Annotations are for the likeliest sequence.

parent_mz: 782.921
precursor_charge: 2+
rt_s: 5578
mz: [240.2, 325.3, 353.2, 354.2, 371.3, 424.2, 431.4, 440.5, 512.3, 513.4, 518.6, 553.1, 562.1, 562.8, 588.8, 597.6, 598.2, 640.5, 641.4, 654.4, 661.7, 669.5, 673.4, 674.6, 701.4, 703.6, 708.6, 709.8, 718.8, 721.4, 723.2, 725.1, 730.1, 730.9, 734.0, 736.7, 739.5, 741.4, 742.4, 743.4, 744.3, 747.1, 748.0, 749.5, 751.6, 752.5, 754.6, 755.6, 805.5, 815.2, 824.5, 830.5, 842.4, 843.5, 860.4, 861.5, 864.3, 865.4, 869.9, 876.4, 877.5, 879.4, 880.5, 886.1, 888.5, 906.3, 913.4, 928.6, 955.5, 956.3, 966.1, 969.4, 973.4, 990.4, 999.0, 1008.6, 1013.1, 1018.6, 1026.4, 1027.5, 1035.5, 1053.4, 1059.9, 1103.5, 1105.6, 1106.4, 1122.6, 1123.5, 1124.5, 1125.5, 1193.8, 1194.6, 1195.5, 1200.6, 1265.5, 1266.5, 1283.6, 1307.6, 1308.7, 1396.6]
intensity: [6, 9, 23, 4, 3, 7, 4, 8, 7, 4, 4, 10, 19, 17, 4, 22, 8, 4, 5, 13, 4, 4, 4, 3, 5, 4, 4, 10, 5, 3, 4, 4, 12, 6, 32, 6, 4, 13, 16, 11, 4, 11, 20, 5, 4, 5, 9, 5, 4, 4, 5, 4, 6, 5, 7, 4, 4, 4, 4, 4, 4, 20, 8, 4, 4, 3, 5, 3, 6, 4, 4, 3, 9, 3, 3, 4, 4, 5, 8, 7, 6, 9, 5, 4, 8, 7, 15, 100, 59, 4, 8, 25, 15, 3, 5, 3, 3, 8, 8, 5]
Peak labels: 512.3 -> y4, 641.4 -> y5, 742.4 -> y6, 879.4 -> y7, 1026.4 -> y8, 1123.5 -> y9, 1194.6 -> y10, 598.2 -> y10^2, 1307.6 -> y11, 654.4 -> y11^2, 1053.4 -> b9, 1200.6 -> b10, 1008.6 -> y8-H2O, 1105.6 -> y9-H2O, 353.2 -> b3-H2O, 424.2 -> b4-H2O, 906.3 -> b8-H2O, 1035.5 -> b9-H2O, 1283.6 -> b11-H2O, 1396.6 -> b12-H2O, 880.5 -> y7 iso1, 1124.5 -> y9 iso1, 1195.5 -> y10 iso1, 1308.7 -> y11 iso1
Best match: EQIAPFHTEFTIK(+4)
Chance of being right: 99%
Molecular formula: C73H105[2H]4N17O21
Monoisotopic mass: 1563.8235 Da
Cleavages seen: 9 of 12
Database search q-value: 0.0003
Protein's organism: Homo sapiens
Observed mass: 1563.827 Da

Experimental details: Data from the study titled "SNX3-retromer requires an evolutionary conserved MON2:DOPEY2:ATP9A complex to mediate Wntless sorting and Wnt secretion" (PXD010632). The biological material was derived from Homo sapiens. SILAC-labelled (light/medium/heavy) RPE-1 cells lysed in NP40 buffer; GFP nanotrap immunoisolation; pooled beads eluted in LDS buffer; SDS-PAGE separation; LC-MS/MS on LTQ Orbitrap Velos. Sample details: strain: RPE-1; material: cell lysate; extract: GFP nanotrap immunoprecipitation; silac channels: GFP (light), GFP-SNX3 (medium), GFP-SNX12 (heavy). Proteins were proteolysed with trypsin. For these measurements the instrument was LTQ Orbitrap Velos and fragmentation was done by CID. Low-resolution MS/MS; allow 0.5 m/z on fragment masses.